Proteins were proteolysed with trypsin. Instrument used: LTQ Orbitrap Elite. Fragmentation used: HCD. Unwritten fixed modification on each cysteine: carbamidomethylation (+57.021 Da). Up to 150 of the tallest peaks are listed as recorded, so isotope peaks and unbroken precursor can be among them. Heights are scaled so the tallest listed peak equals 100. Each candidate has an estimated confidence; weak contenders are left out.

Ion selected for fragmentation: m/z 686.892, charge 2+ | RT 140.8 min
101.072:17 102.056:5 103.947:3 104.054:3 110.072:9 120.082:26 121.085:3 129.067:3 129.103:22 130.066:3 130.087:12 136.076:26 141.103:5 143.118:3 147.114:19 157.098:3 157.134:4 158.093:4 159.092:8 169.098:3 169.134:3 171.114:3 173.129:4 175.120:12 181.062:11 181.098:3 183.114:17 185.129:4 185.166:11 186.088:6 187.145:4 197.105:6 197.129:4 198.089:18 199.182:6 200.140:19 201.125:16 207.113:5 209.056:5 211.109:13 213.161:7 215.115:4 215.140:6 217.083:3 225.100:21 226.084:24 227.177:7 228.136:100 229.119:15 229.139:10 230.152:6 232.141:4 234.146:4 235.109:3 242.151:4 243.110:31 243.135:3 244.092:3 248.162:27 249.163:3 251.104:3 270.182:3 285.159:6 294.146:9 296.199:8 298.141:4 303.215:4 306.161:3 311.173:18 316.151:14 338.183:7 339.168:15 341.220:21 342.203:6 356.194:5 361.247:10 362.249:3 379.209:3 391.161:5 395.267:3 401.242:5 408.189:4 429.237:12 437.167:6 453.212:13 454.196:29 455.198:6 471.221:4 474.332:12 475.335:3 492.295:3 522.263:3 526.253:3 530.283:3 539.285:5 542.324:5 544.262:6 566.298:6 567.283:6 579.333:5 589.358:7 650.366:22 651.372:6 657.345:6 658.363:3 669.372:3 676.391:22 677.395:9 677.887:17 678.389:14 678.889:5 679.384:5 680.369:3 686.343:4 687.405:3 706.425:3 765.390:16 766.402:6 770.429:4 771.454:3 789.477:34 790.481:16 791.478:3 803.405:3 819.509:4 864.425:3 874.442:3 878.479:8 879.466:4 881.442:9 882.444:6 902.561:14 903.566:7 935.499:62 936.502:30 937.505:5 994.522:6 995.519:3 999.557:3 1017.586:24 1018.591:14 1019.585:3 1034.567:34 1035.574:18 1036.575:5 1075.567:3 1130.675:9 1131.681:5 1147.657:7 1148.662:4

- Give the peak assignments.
  147.114 (y1); 248.162 (y2); 361.247 (y3); 474.332 (y4); 589.358 (y5); 676.391 (y6); 789.477 (y7); 902.561 (y8); 1017.586 (y9); 1130.675 (y10); 243.110 (b2); 356.194 (b3); 471.221 (b4); 129.103 (y1-H2O); 130.087 (y1-NH3); 230.152 (y2-H2O); 225.100 (b2-H2O); 226.084 (b2-NH3); 338.183 (b3-H2O); 339.168 (b3-NH3); 453.212 (b4-H2O); 454.196 (b4-NH3); 566.298 (b5-H2O); 567.283 (b5-NH3); 680.369 (b6-NH3); 881.442 (b8-H2O); 994.522 (b9-H2O); 101.072 (a1); 215.115 (a2); 677.887 (precursor-H2O^2+); 298.141 (LSD-H2O internal); 316.151 (LSD internal); 342.203 (IDI internal); 429.237 (DILS internal); 249.163 (y2 13C); 362.249 (y3 13C); 455.198 (b4-NH3 13C); 475.335 (y4 13C); 677.395 (y6 13C); 678.389 (precursor-H2O^2+ 13C); 678.889 (precursor-H2O^2+ 13C2); 679.384 (precursor-H2O^2+ 13C3); 790.481 (y7 13C); 791.478 (y7 13C2); 882.444 (b8-H2O 13C); 903.566 (y8 13C); 995.519 (b9-H2O 13C); 1018.591 (y9 13C); 1131.681 (y10 13C)

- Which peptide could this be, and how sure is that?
  QNIDILSDLLTK
P(correct): 99%

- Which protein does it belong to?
  mitochondrial processing peptidase (MAS1, A0A1D8PCY8), residues 125 to 136.